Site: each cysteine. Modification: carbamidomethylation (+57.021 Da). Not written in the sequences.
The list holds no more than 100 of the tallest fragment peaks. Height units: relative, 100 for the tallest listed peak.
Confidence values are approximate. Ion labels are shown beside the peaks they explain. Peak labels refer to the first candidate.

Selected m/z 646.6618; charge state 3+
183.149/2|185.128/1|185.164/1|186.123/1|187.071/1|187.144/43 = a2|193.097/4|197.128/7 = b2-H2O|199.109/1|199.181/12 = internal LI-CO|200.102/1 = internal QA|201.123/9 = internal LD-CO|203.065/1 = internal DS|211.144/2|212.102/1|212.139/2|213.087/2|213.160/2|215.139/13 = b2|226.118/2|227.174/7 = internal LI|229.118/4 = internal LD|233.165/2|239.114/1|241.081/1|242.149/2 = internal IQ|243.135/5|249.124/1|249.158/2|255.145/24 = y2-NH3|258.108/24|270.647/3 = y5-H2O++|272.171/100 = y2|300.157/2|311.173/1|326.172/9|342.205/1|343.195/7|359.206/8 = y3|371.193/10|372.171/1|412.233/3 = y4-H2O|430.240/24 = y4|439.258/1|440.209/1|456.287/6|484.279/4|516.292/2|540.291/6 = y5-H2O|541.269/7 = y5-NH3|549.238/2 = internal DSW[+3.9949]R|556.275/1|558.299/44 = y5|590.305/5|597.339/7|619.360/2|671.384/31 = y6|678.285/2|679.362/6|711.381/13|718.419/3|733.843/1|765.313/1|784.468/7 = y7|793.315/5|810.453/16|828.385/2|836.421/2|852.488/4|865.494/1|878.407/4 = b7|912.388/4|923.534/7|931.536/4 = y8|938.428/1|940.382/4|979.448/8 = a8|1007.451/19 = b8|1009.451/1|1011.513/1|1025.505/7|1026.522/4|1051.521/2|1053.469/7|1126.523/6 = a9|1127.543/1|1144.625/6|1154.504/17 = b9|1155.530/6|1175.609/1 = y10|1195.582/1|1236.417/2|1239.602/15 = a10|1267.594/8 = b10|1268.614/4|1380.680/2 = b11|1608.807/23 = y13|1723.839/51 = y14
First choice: TLDSW[+3.9949]RDEFLIQASPR (high, 85%)
Mods: oxidation to kynurenine on W5
Chemical formula: C85H132N24O28
Theoretical neutral mass: 1936.9643 Da
Precursor mass error: -0.4 ppm
Matched intensity: 69%
Cleavages seen: 11 of 15
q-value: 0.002
From protein: Ras-related protein Rab-7a (RAB7A, P51149)
Position in protein: 98-113
Organism: Homo sapiens
Order taken from the database: T1-L2, S4-R6, P15-R16

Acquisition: The biological material was derived from Homo sapiens. Conditions of this sample: strain: SupT1; material: Flag immunoprecipitate from cell lysate. The proteins had been digested by trypsin. Spectra from Q Exactive. Fragment m/z values are singly charged equivalents where a charge could be assigned, and as recorded otherwise.